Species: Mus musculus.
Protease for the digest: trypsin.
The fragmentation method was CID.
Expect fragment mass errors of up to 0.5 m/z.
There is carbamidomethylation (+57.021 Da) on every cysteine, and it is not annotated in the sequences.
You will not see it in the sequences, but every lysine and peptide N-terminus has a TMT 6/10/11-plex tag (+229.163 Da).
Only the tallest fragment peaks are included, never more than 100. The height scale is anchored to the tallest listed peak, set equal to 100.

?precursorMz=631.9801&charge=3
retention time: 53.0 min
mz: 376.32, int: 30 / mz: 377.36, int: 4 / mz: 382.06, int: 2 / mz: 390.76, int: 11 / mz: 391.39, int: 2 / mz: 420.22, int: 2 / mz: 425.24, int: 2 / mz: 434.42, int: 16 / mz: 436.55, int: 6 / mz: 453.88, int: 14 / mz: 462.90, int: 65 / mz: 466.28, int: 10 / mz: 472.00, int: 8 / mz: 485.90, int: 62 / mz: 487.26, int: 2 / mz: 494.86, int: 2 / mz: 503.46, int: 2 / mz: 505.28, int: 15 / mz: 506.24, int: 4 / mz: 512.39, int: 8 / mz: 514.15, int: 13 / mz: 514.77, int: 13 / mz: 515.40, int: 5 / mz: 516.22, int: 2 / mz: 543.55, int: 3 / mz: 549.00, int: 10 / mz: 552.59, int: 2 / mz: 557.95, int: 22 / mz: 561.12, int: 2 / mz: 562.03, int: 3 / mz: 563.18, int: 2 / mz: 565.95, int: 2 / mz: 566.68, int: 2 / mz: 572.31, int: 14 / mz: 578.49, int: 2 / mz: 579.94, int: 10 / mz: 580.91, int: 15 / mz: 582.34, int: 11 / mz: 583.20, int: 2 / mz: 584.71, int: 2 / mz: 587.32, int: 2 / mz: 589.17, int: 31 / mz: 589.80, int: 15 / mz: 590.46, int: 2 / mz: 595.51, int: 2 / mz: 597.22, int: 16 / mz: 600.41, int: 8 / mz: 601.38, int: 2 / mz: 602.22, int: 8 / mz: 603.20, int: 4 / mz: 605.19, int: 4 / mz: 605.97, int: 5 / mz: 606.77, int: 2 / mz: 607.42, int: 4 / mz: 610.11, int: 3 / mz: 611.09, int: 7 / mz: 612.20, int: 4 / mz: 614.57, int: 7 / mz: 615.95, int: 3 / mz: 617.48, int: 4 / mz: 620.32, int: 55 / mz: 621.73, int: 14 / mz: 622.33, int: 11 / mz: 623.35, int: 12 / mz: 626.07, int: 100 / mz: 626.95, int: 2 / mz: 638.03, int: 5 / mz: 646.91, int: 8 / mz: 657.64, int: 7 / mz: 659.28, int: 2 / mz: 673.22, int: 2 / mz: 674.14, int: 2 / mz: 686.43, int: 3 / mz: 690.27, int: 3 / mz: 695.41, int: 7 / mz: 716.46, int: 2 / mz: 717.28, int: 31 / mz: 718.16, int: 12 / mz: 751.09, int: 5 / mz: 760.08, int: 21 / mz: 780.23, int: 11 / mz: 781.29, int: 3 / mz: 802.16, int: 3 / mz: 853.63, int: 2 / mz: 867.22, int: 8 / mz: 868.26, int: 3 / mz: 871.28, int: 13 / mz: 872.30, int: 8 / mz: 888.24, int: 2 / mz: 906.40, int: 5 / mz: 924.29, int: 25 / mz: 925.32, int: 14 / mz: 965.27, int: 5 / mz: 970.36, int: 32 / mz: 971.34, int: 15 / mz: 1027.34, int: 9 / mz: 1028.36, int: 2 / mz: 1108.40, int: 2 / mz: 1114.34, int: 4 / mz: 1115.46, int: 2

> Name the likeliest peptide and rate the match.
DAVSDPGVGSCDEK [confident, 99%]

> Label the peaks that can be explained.
y1 (376.32), y2 (505.28), y3 (620.32), y4 (780.23), y4^2+ (390.76), y5 (867.22), y5^2+ (434.42), y6 (924.29), y6^2+ (462.90), y7^2+ (512.39), y9^2+ (589.17), y10^2+ (646.91), y11^2+ (690.27), b4 (602.22), b5 (717.28), b7 (871.28), b8 (970.36), b8^2+ (485.90), b9 (1027.34), b9^2+ (514.15), b10 (1114.34), b10^2+ (557.95), b13^2+ (760.08), prec-H2O^3+ (626.07), y1 isotope (377.36), y2 isotope (506.24), b5 isotope (718.16), y4 isotope (781.29), y5 isotope (868.26), b7 isotope (872.30), y6 isotope (925.32), b8 isotope (971.34), b9 isotope (1028.36), b10 isotope (1115.46)

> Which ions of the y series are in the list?
y1, y2, y3, y4, y5, y6, y7, y9, y10 and y11.